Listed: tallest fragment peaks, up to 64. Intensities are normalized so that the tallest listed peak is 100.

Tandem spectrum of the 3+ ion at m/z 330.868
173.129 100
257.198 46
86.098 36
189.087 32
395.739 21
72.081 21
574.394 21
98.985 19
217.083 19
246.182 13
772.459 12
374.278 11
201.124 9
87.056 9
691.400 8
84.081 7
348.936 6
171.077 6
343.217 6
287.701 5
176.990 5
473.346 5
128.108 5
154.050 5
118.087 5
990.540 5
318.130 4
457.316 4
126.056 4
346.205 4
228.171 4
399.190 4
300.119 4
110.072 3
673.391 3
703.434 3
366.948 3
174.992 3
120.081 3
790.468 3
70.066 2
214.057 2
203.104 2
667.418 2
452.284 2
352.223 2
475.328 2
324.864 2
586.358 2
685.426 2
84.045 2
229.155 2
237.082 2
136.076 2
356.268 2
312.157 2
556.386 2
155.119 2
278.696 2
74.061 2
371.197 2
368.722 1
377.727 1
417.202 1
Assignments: 118.09 [y1], 246.18 [y2], 374.28 [y3], 473.35 [y4], 574.39 [y5], 287.70 [y5^2], 703.43 [y6], 352.22 [y6^2], 790.47 [y7], 395.74 [y7^2], 452.28 [y8^2], 201.12 [b2], 417.20 [b4], 228.17 [y2-H2O], 229.16 [y2-NH3], 356.27 [y3-H2O], 556.39 [y5-H2O], 278.70 [y5-H2O^2], 685.43 [y6-H2O], 343.22 [y6-H2O^2], 772.46 [y7-H2O], 399.19 [b4-H2O], 173.13 [a2], 324.86 [precursor-H2O^3], 189.09 [int. SE-CO], 217.08 [int. SE], 257.20 [int. KK], 300.12 [int. SET-H2O], 318.13 [int. SET], 457.32 [int. TVKK], 72.08 [V immonium], 74.06 [T immonium], 84.05 [E-H2O immonium], 84.08 [K-NH3 immonium], 86.10 [L/I immonium]
Matches:
#1 SLSETVKKV (confidence 99%)
Modified residues: none
Formula: C43H79N11O15
Theoretical neutral mass: 989.5757 Da
Share of listed intensity explained: 78%
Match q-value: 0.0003
Source protein: CD109 antigen (CD109, Q6YHK3)
Position in protein: 1332-1340
Protein's organism: Homo sapiens

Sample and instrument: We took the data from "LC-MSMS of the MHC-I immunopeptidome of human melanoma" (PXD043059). This sample is of Homo sapiens origin. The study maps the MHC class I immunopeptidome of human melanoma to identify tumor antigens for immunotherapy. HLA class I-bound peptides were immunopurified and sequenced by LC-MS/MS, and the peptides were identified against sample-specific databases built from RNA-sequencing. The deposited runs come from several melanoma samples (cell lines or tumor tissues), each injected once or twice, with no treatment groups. The sample: extract: MHC class I immunoprecipitated peptides. Proteolytic digestion was not part of the sample preparation. The spectra were recorded on orbitrap.